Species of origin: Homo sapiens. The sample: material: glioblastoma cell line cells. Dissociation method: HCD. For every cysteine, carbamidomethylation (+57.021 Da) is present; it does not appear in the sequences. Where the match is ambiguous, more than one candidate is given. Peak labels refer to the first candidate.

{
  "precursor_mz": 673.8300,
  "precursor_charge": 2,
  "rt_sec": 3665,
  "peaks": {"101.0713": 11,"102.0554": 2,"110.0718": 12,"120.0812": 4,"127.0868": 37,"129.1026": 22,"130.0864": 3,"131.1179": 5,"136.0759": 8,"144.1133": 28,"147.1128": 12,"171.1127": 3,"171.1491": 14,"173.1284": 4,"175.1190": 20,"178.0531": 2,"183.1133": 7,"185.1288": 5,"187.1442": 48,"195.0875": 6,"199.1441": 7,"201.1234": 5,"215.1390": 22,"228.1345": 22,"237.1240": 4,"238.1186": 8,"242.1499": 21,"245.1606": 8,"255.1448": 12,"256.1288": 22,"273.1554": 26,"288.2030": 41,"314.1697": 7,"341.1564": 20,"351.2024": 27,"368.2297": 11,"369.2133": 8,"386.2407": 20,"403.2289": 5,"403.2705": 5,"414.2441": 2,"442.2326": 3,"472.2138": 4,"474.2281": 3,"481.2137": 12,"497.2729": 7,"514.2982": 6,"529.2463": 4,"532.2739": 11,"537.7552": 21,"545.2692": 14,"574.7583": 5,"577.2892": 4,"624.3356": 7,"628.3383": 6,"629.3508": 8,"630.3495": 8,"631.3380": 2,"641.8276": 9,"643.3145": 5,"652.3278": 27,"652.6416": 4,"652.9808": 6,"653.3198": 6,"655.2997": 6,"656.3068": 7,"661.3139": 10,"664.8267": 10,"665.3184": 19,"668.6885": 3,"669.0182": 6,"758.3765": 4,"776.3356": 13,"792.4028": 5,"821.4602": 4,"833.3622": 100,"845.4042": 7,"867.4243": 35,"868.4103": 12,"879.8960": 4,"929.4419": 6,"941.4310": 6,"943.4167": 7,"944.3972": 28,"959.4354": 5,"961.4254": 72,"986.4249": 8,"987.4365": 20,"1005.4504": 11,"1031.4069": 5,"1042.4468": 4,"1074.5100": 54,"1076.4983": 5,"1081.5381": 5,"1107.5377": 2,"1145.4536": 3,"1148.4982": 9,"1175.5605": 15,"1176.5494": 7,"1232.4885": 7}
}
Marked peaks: 101.0713 [imm Q], 102.0554 [imm E], 144.1133 [a1], 175.1190 [y1], 187.1442 [internal TI-CO], 215.1390 [internal TI], 242.1499 [internal IQ], 245.1606 [a2], 255.1448 [b2-H2O], 256.1288 [b2-NH3], 273.1554 [b2], 288.2030 [y2], 368.2297 [b3-H2O], 369.2133 [b3-NH3], 386.2407 [b3], 403.2289 [y3], 472.2138 [y8-H2O^2], 481.2137 [y8^2], 497.2729 [b4-NH3], 514.2982 [b4], 529.2463 [y9-NH3^2], 532.2739 [y4], 537.7552 [y9^2], 643.3145 [y5-H2O], 661.3139 [y5], 664.8267 [prec-H2O^2], 665.3184 [prec-NH3^2], 776.3356 [y6], 833.3622 [y7], 943.4167 [y8-H2O], 944.3972 [y8-NH3], 961.4254 [y8], 1042.4468 [b9-NH3], 1074.5100 [y9], 1175.5605 [y10]
What it could be:
1. [Carbamyl]-KTIQGDEEDLR: 98%
Modified residues: carbamylation on the N-terminus; Elemental formula: C54H91N17O23; Calculated monoisotopic mass: 1345.6474 Da; Error: -1.4 ppm; Intensity explained: 56%; Bonds covered: 10 of 10; Protein: Alpha-soluble NSF attachment protein (NAPA, P54920); Protein's organism: Homo sapiens; Observed mass: 1345.645 Da